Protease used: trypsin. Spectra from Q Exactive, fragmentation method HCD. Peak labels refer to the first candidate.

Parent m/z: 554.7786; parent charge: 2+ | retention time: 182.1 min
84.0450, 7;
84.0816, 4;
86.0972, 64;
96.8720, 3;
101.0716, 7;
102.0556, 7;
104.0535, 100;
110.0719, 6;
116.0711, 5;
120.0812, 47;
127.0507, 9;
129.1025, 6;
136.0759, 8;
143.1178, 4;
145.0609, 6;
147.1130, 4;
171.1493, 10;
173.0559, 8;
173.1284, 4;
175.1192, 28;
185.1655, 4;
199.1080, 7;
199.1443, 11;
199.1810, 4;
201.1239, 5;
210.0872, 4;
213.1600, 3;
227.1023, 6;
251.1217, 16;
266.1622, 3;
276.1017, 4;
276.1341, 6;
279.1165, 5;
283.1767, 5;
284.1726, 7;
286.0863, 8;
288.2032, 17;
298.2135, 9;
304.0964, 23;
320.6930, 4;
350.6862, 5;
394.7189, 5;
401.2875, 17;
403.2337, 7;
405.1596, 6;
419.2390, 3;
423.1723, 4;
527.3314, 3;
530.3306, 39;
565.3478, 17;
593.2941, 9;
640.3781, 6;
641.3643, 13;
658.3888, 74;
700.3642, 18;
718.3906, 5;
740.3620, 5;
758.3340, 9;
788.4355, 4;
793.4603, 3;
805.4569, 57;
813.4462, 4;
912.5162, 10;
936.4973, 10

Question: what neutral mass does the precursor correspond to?
The m/z less the proton mass (1.00728), all multiplied by 2, is 1107.543 Da.

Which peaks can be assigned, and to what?
E-H2O immonium: 84.0450
L/I immonium: 86.0972
Q immonium: 101.0716
E immonium: 102.0556
M immonium: 104.0535
F immonium: 120.0812
a2: 145.0609
b2: 173.0559
y1: 175.1192
internal-MF-CO: 251.1217
a3: 276.1017
internal-FQ: 276.1341
internal-MF: 279.1165
b3-H2O: 286.0863
y2: 288.2032
b3: 304.0964
y5-H2O(2+): 320.6930
y6-NH3(2+): 394.7189
y3: 401.2875
y6(2+): 403.2337
y4: 530.3306
y5-H2O: 640.3781
y5-NH3: 641.3643
y5: 658.3888
y6-NH3: 788.4355
y6: 805.4569
y7: 936.4973

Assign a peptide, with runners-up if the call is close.
GDMFQELLR (99%)